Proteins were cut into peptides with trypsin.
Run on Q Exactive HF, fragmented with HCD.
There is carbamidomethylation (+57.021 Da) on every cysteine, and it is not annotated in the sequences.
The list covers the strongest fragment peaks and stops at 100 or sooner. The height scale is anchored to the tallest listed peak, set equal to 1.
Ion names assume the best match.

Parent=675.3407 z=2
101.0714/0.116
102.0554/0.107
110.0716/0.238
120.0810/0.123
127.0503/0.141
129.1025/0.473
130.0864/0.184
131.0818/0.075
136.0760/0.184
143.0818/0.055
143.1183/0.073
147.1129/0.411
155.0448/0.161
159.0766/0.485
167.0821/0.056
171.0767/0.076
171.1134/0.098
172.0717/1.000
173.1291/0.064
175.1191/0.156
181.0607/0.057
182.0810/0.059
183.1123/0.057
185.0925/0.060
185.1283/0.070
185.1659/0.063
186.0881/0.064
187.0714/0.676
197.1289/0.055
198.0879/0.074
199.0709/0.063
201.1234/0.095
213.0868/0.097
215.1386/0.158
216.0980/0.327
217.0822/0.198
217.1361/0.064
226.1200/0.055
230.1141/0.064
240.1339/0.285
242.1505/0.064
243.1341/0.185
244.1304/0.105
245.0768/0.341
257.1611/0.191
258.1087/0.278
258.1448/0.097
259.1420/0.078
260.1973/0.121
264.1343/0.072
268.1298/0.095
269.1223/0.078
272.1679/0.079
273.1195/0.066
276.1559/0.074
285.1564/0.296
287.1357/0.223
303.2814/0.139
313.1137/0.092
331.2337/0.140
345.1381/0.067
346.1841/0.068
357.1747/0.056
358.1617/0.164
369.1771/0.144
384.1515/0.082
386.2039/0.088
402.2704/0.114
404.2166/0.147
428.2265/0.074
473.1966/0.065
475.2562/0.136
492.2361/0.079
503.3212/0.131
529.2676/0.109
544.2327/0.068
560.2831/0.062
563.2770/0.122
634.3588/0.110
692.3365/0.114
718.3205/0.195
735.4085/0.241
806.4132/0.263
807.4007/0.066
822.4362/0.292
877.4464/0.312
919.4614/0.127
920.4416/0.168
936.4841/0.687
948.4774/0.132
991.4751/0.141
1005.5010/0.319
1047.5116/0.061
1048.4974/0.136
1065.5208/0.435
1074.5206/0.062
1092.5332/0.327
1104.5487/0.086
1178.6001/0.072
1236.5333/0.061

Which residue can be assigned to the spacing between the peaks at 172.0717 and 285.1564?
Subtraction gives 113.0847, which matches the residue mass of leucine or isoleucine (L/I) (113.0841).

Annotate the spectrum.
ion	m/z
y1 +K	147.1129
y2 +I	260.1973
y3 +A	331.2337
y4 +A	402.2704
y5 +T	503.3212
y6 +M	634.3588
y7 +T	735.4085
y8 +S	822.4362
y9 +N	936.4841
y10 +E	1065.5208
y11 +L	1178.6001
b2 +GN	172.0717
b3 +L	285.1564
y1-H2O	129.1025
y1-NH3	130.0864
y9-NH3	919.4614
y10-H2O	1047.5116
y10-NH3	1048.4974
b2-NH3	155.0448
b3-NH3	268.1298
a3	257.1611
internal TAA-H2O	226.1200
internal TAA	244.1304
internal NLE	357.1747
Imm-E	102.0554

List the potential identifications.
GNLENSTMTAAIK
Est. probability: 0.99
Probable co-eluting peptide: DELADEIANSSGK (2+), giving b2 245.0768, b3 358.1617, y6 563.2770, y10 991.4751, y11 1104.5487